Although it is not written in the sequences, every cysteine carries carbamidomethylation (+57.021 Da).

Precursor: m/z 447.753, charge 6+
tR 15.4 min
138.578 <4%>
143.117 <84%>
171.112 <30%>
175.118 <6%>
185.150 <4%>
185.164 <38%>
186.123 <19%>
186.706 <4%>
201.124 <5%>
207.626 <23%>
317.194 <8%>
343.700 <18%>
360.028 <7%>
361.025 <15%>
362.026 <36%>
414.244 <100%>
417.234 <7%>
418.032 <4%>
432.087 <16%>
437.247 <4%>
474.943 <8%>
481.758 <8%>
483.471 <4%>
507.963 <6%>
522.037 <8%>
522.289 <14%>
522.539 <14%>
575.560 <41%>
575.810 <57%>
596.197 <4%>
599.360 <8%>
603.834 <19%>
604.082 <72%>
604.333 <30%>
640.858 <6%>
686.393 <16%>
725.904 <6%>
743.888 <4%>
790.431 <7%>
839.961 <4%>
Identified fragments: 175.118 = y1+; 317.194 = y3+; 414.244 = y4+; 207.626 = y4++; 599.360 = y6+; 686.393 = y7+; 343.700 = y7++; 417.234 = y8++; 481.758 = y9++; 171.112 = b2+; 725.904 = b14++; 522.289 = y10-H2O++; 143.117 = a2+; 186.123 = int GK
Ranked matches:
1. AVVIVDDRGRPSGKGIVEFSGKPAAR [90%]
PTMs: none
Organism: Mus musculus

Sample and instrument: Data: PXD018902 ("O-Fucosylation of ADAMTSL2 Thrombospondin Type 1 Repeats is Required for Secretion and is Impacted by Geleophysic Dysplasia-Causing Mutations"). Species sampled: Mus musculus. Sample details: strain: HEK293T (expression host); material: purified recombinant ADAMTSL2-Myc-6xHis protein. Proteolysis was carried out with trypsin. MS instrument: Q Exactive | fragmentation: HCD.